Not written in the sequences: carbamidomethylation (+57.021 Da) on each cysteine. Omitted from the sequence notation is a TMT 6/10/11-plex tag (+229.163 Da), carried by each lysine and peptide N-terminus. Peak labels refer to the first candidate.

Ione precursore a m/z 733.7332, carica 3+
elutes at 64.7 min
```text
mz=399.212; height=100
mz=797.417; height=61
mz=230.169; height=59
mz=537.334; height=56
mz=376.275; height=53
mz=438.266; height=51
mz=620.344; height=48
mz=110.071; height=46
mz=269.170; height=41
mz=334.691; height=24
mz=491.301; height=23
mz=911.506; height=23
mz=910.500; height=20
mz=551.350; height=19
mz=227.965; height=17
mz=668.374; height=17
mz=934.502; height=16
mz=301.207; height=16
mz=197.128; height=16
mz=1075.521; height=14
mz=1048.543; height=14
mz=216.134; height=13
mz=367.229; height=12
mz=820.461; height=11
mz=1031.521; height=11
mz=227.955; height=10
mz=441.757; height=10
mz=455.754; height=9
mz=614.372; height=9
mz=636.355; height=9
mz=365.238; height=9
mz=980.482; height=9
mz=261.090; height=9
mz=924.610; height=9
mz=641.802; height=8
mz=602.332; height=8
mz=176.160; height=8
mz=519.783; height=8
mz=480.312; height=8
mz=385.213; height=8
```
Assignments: 376.275 [y1]; 491.301 [y2]; 620.344 [y3]; 820.461 [y5]; 934.502 [y7]; 1048.543 [y8]; 301.207 [b1]; 438.266 [b2]; 537.334 [b3]; 269.170 [b3++]; 668.374 [b4]; 334.691 [b4++]; 797.417 [b5]; 399.212 [b5++]; 910.500 [b6]; 455.754 [b6++]; 519.783 [b7++]; 602.332 [y3-H2O]; 1031.521 [y8-NH3]; 261.090 [int. ME]; 110.071 [immonium H]; 230.169 [intact tag]; 911.506 [b6 13C]
Match: AHVMEIQLNGGSIEDK
ID confidence: very strong
Modifications: only the fixed ones
Mass error: +0.3 ppm
Explained intensity: 79%
Bond coverage: 13 of 15

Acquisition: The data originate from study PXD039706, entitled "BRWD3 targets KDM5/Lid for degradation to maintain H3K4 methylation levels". The sample is from Drosophila melanogaster. Experimental condition: material: embryos; time: 18-24 h after egg laying; extract: anti-HA immunoprecipitation; mixed conditions: BRWD3-HA IP and Oregon-R control IP, 3 replicates each. Proteolysis: trypsin. Peptides were fragmented with HCD and the spectra were recorded on Orbitrap Fusion.